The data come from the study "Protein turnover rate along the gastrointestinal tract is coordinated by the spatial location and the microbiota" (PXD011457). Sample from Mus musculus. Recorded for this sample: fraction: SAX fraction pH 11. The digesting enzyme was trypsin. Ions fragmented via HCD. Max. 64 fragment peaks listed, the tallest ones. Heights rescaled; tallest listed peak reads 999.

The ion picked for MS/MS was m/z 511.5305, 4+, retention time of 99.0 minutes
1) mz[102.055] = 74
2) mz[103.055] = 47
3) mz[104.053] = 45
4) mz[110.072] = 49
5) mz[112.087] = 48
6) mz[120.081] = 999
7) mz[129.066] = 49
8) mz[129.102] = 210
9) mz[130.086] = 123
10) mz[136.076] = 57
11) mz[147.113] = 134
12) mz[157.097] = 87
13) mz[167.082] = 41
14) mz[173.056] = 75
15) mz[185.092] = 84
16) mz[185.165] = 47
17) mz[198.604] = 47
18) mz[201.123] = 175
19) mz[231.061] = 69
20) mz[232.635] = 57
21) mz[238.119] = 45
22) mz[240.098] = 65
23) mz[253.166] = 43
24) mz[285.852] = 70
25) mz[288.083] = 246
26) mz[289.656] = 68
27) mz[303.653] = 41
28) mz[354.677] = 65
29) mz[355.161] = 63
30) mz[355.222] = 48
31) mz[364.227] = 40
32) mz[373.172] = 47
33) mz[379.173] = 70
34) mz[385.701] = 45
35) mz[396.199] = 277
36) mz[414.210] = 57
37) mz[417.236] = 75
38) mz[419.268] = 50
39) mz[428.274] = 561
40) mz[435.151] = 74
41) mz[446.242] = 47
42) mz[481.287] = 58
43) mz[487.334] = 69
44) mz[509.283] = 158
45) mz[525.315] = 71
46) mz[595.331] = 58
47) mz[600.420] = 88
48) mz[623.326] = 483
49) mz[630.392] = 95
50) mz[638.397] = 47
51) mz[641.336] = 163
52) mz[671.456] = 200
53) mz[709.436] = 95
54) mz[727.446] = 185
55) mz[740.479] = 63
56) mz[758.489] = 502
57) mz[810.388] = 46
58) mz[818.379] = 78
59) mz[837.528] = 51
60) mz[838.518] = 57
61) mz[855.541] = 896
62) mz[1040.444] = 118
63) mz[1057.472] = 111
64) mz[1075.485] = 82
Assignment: EQRLNFGDDIPSALRIAK (confident, 99%)
PTMs: none | Calculated monoisotopic mass: 2042.0909 Da | Precursor mass error: +1.0 ppm | Intensity explained: 79% | Cleavages seen: 9 of 17 | Taxon: Mus musculus
Annotated peaks:
m/z 102.06: a1
m/z 112.09: Imm-R-NH3
m/z 120.08: Imm-F
m/z 129.10: y1-H2O
m/z 130.09: y1-NH3
m/z 147.11: y1
m/z 157.10: int(PS-CO)
m/z 167.08: int(PS-H2O)
m/z 173.06: int(GD)
m/z 185.09: int(PS)
m/z 198.60: b3-H2O^2
m/z 201.12: y2-NH3
m/z 231.06: int(DD)
m/z 240.10: b2-H2O
m/z 285.85: y8^3
m/z 288.08: int(GDD)
m/z 385.70: b6-H2O^2
m/z 396.20: b3-H2O
m/z 414.21: b3
m/z 419.27: y8-H2O^2
m/z 428.27: y8^2
m/z 435.15: int(FGDD)
m/z 487.33: y4
m/z 509.28: b4-H2O
m/z 525.32: int(PSALR)
m/z 600.42: y5
m/z 623.33: b5-H2O
m/z 638.40: int(PSALRI)
m/z 641.34: b5
m/z 671.46: y6
m/z 740.48: y7-H2O
m/z 758.49: y7
m/z 837.53: y8-H2O
m/z 838.52: y8-NH3
m/z 855.54: y8
m/z 1057.47: b9-H2O
m/z 1075.49: b9